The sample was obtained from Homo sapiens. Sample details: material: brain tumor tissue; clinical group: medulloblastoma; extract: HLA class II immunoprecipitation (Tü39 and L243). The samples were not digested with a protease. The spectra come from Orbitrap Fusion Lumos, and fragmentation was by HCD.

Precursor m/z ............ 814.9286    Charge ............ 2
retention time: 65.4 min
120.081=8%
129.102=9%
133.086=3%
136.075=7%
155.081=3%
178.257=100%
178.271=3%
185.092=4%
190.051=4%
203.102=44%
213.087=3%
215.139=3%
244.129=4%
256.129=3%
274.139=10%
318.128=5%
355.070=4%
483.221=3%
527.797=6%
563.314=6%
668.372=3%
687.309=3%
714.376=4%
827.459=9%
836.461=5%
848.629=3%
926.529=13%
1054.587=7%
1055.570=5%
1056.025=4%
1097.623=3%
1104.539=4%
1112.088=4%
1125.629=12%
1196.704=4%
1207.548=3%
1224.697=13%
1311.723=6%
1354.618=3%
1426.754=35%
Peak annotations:
y2	203.102
y3	318.128
b6	714.376
b7	827.459
b8	926.529
b9	1054.587
b9^2	527.797
b10	1125.629
b10^2	563.314
b11	1224.697
b12	1311.723
b13	1426.754
y2-H2O	185.092
a10	1097.623
a11	1196.704
internal-DP	213.087
Sequence: VERLSELVQAVSDPS [0.99]
Modified residues: none
Elemental formula: C69H117N19O26
Mass error: +0.6 ppm
Intensity explained: 46%
Bond coverage: 8 of 14
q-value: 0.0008
Organism: Homo sapiens